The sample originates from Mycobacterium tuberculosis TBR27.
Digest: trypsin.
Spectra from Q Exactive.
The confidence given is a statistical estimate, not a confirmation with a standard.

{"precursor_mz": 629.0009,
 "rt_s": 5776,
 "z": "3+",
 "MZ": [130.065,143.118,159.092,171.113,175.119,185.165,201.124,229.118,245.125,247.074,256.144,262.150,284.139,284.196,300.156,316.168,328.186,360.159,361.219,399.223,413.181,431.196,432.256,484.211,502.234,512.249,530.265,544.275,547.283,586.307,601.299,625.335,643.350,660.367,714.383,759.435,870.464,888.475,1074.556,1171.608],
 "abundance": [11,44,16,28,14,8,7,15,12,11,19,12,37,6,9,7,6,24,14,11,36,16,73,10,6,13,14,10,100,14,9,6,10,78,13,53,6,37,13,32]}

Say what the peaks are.
y1 +R	175.119
y2 +S	262.150
y3 +V	361.219
y4 +A	432.256
y5 +D	547.283
y6 +L	660.367
y7 +V	759.435
y8 +E	888.475
y9 +W	1074.556
y10 +P	1171.608
y10^2	586.307
b2 +AV	171.113
b3 +L	284.196
b4 +D	399.223
b5 +M	530.265
b6 +L	643.350
b7 +A	714.383
y2-NH3	245.125
y8-H2O	870.464
b5-H2O	512.249
b6-H2O	625.335
a2	143.118
internal LD-CO	201.124
internal LD	229.118
internal DM	247.074
internal PW-CO	256.144
internal PW	284.139
internal LDA	300.156
internal MLA	316.168
internal VLD	328.186
internal LDM	360.159
internal PWE	413.181
internal DMLA	431.196
internal APWE	484.211
W immonium	159.092

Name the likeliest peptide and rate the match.
AVLDMLAPWEVLDAVSR [0.99]

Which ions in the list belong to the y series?
y1, y2, y3, y4, y5, y6, y7, y8, y9 and y10.

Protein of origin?
tRNA (adenine(58)-N(1))-methyltransferase TrmI (trmI, P9WFZ1), residues 175 to 191.

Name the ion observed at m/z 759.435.
m/z 759.435 is labelled y7, which refers to the last 7 residues (VLDAVSR), charge 1+.

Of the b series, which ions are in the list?
b2, b3, b4, b5, b6 and b7.